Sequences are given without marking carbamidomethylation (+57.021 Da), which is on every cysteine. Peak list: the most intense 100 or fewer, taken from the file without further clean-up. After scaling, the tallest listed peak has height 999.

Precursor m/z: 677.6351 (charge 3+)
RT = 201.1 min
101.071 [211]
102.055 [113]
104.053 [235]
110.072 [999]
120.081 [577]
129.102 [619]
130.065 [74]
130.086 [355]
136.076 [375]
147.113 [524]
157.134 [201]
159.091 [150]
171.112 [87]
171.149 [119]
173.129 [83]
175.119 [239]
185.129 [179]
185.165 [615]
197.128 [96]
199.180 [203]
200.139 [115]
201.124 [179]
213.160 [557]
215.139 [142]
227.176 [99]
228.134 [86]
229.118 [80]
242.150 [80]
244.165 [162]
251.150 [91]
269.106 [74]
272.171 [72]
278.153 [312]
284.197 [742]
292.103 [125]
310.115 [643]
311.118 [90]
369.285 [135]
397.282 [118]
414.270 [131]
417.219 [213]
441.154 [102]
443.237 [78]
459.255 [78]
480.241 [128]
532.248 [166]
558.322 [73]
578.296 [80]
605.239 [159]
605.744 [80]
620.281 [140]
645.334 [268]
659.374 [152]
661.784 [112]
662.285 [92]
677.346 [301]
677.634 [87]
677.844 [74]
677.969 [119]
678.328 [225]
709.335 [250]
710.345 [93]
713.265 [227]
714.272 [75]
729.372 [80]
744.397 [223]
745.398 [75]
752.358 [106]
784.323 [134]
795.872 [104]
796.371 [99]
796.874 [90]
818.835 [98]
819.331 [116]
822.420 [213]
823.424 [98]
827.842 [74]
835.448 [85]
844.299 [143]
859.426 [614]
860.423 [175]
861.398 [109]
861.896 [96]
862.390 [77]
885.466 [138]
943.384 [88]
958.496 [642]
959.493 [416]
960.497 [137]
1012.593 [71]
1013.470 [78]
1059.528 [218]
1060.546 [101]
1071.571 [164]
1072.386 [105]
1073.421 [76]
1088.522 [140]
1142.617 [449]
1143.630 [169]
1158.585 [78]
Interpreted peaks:
147.113  y1 +K
278.153  y2 +M
578.296  y5 +NSV
709.335  y6 +M
822.420  y7 +L
480.241  y8++ +H
1088.522  y9 +E
752.358  y13++
795.872  y14++ +S
861.398  y15++ +M
620.281  y16+++ +H
310.115  b3 +DGH
441.154  b4 +M
713.265  b7 +SGQ
844.299  b8 +M
943.384  b9 +V
605.239  b11++ +EH
661.784  b12++ +L
784.323  b14++ +MN
827.842  b15++ +S
129.102  y1-H2O
130.086  y1-NH3
292.103  b3-H2O
818.835  b15-H2O++
819.331  b15-NH3++
677.634  precursor+++
101.071  imm. Q
102.055  imm. E
104.053  imm. M
110.072  imm. H
311.118  b3 13C
605.744  b11++ 13C
662.285  b12++ 13C
677.969  precursor+++ 13C
714.272  b7 13C
796.371  y14++ 13C
796.874  y14++ 13C2
823.424  y7 13C
861.896  y15++ 13C
862.390  y15++ 13C2
Leading candidate: DGHMSGQMVEHLMNSVMK - firm
Mods: none
Elemental formula: C82H135N25O27S4
Precursor error: -0.4 ppm
Intensity explained: 40%
From protein: A-kinase anchor protein 3 (AKAP3, O75969)
Residues: 662-679
Taxon: Homo sapiens
Neutral mass: 2029.883 Da
Order taken from the database: D1-G2, G6-Q7

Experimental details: The sample under study is from Homo sapiens. The sample: material: ejaculated spermatozoa. Fragmentation method: HCD.